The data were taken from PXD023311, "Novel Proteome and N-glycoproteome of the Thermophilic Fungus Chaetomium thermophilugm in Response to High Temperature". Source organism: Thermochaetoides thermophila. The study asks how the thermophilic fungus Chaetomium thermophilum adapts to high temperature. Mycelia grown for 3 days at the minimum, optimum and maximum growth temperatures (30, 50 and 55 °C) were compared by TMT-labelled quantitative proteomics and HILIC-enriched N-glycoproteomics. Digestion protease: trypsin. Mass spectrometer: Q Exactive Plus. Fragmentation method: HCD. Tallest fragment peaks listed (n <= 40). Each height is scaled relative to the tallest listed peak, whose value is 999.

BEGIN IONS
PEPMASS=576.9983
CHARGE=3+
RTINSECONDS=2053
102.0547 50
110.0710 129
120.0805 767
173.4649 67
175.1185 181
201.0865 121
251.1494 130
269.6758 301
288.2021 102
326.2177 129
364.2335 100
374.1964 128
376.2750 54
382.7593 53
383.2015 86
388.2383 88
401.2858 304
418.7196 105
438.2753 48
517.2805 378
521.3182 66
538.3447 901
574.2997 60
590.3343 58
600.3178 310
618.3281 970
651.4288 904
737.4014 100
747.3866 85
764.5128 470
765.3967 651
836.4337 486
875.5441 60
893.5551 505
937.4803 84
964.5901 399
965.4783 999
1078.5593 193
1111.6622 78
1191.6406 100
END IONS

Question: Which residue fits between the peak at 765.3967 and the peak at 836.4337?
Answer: Between the peaks lies a gap of 71.0370, matching alanine (A), for which the residue mass is 71.0371.

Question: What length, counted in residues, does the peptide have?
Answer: 13 residues in total.

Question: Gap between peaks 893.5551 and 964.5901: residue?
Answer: The match is alanine (A): gap 71.0350, residue mass 71.0371.

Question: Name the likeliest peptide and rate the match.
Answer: (tmt)-SAETFAEILHLLR
Assignment confidence: near certain

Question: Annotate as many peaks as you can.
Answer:
imm E	102.05
imm H	110.07
imm F	120.08
y1	175.12
int AE	201.09
int LH	251.15
y4²⁺	269.68
y2	288.20
y5²⁺	326.22
int ILH	364.23
y6²⁺	382.76
b2	388.24
y3	401.29
y7-H2O²⁺	438.28
b3	517.28
y4-NH3	521.32
y4	538.34
a4	590.33
b4-H2O	600.32
b4	618.33
y5	651.43
a5	737.40
b5-H2O	747.39
y6	764.51
b5	765.40
b6	836.43
y7-H2O	875.54
y7	893.56
a7	937.48
y8	964.59
b7	965.48
b8	1078.56
y9	1111.66
b9	1191.64

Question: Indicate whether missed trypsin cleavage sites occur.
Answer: Missed cleavages: none.

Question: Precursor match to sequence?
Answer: Calculated m/z: 576.9997; error: -2.4 ppm.